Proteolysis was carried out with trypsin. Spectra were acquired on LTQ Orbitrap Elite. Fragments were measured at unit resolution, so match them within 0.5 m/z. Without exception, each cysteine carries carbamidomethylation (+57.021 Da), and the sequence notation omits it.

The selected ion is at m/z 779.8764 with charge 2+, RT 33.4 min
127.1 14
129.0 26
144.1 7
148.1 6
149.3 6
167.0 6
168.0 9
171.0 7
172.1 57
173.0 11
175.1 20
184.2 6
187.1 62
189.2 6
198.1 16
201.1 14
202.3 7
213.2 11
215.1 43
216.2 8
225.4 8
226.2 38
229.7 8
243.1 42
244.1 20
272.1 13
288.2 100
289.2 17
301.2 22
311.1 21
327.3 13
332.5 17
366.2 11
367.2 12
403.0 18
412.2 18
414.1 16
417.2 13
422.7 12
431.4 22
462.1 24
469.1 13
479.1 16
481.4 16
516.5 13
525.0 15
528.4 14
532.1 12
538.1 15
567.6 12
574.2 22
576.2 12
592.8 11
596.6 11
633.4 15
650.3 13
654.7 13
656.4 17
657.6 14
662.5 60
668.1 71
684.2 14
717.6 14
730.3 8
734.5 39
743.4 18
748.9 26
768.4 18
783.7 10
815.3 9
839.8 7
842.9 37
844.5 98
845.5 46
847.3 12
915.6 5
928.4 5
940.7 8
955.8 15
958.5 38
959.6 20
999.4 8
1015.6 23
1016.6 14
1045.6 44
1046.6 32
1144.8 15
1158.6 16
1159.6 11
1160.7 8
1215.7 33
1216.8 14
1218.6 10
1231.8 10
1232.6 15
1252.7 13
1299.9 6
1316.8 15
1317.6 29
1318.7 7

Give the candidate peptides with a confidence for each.
NGATGLSNPNTEDIR
Match probability: 0.99

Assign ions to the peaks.
ion	m/z
y1	175.1
y2	288.2
y5	633.4
y7	844.5
y8	958.5
y9	1045.6
y10	1158.6
y11	1215.7
y12	1316.8
b2	172.1
b3	243.1
b3-NH3	226.2
a2	144.1
a3	215.1
y7 iso1	845.5
y8 iso1	959.6
y9 iso1	1046.6
y10 iso1	1159.6
y11 iso1	1216.8

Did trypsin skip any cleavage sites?
The peptide contains none.